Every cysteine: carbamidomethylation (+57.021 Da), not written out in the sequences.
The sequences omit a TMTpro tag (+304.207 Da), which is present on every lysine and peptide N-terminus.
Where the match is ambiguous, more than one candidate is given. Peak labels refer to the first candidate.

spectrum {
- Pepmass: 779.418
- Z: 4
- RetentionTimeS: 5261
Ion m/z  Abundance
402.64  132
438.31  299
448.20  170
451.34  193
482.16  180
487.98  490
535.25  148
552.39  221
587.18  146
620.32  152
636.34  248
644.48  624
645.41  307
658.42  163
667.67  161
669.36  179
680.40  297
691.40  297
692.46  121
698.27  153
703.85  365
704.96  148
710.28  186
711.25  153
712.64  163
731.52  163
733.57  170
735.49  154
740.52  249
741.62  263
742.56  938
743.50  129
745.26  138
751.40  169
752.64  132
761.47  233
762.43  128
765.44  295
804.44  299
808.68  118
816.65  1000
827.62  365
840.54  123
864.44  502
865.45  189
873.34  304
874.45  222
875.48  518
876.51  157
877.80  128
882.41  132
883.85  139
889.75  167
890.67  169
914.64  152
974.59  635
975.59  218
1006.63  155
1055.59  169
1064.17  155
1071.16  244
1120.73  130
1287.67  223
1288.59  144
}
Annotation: 448.20 -> y4 | 535.25 -> y5 | 636.34 -> y6 | 765.44 -> y7 | 864.44 -> y8 | 1287.67 -> y12 | 644.48 -> y12^2+ | 742.56 -> y14^2+ | 827.62 -> y16^2+ | 1006.63 -> y19^2+ | 1071.16 -> y20^2+ | 1120.73 -> y21^2+ | 620.32 -> b3 | 691.40 -> b4 | 804.44 -> b5 | 875.48 -> b6 | 974.59 -> b7 | 487.98 -> b7^2+ | 816.65 -> b13^2+ | 914.64 -> b15^2+ | 692.46 -> b4 13C | 865.45 -> y8 13C | 876.51 -> b6 13C | 975.59 -> b7 13C | 1288.59 -> y12 13C
Candidate: LSDALAVEDDQVAPVPLNVVETSSSVR (confident)
Modifications: only the fixed ones
Share of listed intensity explained: 54%
Backbone bonds with an ion: 14 of 26
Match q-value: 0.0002
Protein match: Kinectin (KTN1, Q86UP2)
Taxon: Homo sapiens
Precursor neutral mass: 3113.643 Da

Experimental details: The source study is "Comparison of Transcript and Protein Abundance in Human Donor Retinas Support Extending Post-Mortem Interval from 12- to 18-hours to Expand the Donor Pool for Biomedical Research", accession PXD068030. Sample origin: Homo sapiens. Sample conditions: material: retina (macular punch inferior to fovea); mixed in multiplex: post-mortem interval 12 h and 18 h, 7 donors; fraction: high pH fraction 21% acetonitrile. Cleaved with trypsin. Fragmentation was carried out by CID, with Orbitrap Eclipse as the instrument. Fragment m/z values are accurate only to about 0.5.